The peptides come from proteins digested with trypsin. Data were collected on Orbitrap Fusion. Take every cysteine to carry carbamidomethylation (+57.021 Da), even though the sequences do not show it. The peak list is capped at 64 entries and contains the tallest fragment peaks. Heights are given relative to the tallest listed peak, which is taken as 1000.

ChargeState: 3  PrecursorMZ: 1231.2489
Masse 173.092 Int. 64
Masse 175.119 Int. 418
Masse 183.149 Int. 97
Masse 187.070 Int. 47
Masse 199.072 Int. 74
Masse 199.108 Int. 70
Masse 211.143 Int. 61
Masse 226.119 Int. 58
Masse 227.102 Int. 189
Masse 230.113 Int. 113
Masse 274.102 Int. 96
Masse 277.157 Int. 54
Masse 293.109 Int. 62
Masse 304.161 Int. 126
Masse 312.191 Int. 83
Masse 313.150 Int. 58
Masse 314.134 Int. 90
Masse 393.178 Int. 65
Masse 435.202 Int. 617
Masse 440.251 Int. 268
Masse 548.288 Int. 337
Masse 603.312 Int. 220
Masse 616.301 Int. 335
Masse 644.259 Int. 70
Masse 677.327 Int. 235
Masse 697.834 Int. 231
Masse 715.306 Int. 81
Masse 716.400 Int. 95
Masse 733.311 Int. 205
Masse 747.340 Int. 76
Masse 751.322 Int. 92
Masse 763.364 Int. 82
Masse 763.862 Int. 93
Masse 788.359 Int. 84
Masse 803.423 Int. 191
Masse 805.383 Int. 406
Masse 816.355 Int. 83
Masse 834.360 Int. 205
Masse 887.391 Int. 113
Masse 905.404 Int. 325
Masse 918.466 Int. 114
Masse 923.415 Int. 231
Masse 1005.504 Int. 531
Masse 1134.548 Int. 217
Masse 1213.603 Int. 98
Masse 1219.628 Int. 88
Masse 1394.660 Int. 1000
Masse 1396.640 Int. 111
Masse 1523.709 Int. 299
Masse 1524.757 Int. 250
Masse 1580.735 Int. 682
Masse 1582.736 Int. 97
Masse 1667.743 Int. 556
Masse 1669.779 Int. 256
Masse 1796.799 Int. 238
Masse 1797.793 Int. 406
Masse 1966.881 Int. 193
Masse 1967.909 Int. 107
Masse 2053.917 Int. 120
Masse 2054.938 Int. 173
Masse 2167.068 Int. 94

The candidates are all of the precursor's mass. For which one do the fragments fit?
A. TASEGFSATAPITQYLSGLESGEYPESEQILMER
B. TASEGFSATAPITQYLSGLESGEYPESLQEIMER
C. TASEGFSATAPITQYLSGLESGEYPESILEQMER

B. Compare the matched b and y ions: 19 for A, 21 for B and 19 for C.

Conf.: 99%
Interpreted peaks:
ion	m/z
y11+	1394.660
y13+	1580.735
y3+	435.202
y14+	1667.743
y8+	1005.504
y1+	175.119
y6+	805.383
y15+ 13C	1797.793
y4+	548.288
y10++	616.301
b10-H2O+	905.404
y12+	1523.709
int(PITQ)	440.251
y15+	1796.799
y5+	677.327
y11++	697.834
b10+	923.415
int(PITQY)	603.312
y9+	1134.548
b9-H2O+	834.360
b8-H2O+	733.311
y17+	1966.881
int(PE)	227.102
y2+	304.161
y18+	2053.917
y7+	918.466
int(TQ)	230.113
y10-H2O+	1213.603
int(PI-CO)	183.149
int(SEG)	274.102
int(PITQYL)	716.400
b8+	751.322
int(PES)	314.134
y6-NH3+	788.359
int(PIT)	312.191
int(PE-CO)	199.108
int(TQY)	393.178
b2+	173.092
int(PI)	211.143
int(EG)	187.070